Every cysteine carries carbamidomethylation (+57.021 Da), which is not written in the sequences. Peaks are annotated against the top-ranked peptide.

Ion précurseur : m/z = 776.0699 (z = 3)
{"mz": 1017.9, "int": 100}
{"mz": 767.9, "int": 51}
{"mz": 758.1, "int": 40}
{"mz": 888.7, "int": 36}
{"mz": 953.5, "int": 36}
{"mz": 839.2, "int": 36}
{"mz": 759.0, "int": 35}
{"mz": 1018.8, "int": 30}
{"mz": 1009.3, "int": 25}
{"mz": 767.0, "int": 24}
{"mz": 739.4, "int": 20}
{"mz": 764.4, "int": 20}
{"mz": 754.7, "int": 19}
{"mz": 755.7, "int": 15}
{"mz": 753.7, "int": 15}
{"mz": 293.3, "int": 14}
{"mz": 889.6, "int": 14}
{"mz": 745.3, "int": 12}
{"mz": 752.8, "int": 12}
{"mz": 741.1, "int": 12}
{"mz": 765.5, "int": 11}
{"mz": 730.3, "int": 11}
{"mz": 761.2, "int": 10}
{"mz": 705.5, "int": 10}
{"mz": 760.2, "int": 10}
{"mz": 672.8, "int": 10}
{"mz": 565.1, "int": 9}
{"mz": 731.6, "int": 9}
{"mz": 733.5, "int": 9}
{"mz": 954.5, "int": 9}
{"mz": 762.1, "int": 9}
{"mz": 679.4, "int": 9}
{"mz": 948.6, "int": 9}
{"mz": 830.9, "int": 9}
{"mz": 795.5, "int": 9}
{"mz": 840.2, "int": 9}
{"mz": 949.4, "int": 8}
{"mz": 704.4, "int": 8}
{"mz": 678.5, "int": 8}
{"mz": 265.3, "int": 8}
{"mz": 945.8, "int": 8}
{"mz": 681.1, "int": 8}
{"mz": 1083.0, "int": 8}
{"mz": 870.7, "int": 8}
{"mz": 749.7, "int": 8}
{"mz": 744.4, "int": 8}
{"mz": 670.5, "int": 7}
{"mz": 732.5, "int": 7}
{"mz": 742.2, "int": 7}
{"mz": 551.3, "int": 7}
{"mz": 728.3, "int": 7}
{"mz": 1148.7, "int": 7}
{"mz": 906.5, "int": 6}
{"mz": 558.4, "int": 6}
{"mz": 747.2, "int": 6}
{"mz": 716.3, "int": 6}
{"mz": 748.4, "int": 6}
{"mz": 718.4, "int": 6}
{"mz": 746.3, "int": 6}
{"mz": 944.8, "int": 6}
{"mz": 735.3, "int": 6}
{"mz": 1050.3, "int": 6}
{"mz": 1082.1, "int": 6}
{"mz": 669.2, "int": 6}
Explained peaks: {"b4": 551.3, "y5": 558.4, "y6": 705.5, "y13(2+)": 739.4, "y14(2+)": 795.5, "y15(2+)": 839.2, "y16(2+)": 888.7, "y8": 948.6, "y18(2+)": 1017.9, "y10": 1148.7}
Proposed peptide: YEEEVSLRATAENEFVALKK
Estimated confidence: 99%
Mods: none; Mass error: +1.1 ppm; Bond coverage: 9 of 19; Neutral mass: 2325.188 Da; Residues whose order the peaks leave open: Y1-E2, R8-T10, A11-E12, N13-E14, V16-K20

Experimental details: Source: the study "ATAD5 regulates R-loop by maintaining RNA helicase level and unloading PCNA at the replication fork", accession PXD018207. Material from Homo sapiens was analysed. The sample: strain: HEK293T; material: nuclear extract; extract: Strep-Tactin pull-down. For digestion, trypsin was used. The peptide ions were fragmented by CID; the mass spectrometer was Orbitrap Fusion Lumos. Low-resolution MS/MS; allow 0.5 m/z on fragment masses.